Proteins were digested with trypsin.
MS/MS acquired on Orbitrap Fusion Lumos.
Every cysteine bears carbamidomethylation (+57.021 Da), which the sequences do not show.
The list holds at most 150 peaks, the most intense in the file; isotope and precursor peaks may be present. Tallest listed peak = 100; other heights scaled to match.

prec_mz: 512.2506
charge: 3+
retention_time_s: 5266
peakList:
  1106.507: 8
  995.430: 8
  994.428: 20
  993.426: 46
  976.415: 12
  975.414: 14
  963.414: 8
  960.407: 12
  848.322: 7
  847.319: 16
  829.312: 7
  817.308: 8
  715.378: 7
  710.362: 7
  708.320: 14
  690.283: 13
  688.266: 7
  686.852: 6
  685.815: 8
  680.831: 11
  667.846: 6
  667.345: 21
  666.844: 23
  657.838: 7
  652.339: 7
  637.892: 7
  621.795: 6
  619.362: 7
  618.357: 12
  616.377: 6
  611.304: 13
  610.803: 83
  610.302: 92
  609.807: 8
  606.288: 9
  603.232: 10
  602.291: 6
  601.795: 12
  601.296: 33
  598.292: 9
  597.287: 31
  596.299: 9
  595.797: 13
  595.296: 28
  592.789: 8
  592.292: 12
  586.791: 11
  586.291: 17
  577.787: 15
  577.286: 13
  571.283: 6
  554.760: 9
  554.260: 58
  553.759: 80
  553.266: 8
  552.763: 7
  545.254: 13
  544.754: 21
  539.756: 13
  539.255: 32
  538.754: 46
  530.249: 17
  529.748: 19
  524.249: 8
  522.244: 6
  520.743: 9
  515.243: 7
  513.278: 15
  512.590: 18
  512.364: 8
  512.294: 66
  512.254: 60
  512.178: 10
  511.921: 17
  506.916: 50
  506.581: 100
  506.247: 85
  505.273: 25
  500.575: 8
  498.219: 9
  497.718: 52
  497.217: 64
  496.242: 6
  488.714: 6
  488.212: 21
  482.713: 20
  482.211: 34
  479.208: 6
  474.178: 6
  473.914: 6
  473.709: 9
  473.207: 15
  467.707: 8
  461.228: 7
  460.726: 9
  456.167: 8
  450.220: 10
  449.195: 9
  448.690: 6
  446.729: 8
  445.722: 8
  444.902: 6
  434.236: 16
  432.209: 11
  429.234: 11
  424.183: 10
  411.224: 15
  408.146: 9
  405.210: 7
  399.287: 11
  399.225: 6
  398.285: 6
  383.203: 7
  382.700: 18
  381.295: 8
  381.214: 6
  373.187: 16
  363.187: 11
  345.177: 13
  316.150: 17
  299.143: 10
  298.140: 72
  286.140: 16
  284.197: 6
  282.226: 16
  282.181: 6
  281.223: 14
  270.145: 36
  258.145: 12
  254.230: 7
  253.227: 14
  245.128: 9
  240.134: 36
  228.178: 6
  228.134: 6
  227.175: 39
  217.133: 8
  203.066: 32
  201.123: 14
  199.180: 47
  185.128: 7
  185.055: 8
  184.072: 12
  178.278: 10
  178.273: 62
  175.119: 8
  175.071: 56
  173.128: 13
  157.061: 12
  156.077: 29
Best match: no confident match
Neutral mass: 1533.730 Da